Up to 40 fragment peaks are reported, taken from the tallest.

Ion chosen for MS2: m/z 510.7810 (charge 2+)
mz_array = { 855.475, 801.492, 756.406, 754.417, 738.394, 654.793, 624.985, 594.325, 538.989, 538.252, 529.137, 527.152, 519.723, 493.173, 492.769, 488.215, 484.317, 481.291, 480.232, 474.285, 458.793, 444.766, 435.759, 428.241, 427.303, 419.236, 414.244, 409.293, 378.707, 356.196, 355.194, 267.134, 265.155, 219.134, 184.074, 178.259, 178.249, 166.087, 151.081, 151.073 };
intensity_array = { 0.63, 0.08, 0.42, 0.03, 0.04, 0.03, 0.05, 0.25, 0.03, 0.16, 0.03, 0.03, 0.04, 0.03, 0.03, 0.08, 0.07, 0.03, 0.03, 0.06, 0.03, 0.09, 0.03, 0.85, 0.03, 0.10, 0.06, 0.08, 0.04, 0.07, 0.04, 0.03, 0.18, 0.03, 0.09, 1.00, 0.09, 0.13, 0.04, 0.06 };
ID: SHAVFTIVF (0.80); anything else (0.20)
Fragment ions: y1 at 166.09, y2 at 265.16, b7^2+ at 378.71, b8-H2O^2+ at 419.24, b8^2+ at 428.24, b7-H2O at 738.39, b7 at 756.41, b8 at 855.48

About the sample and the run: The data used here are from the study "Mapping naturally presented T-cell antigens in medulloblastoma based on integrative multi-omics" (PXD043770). Species: Homo sapiens. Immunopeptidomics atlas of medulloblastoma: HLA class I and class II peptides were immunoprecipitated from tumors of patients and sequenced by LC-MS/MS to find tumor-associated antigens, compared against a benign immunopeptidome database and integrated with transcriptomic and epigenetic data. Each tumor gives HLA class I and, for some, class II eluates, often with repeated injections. Data were acquired on peptides that had not been treated with a protease. Which instrument and fragmentation? Orbitrap Fusion Lumos and CID.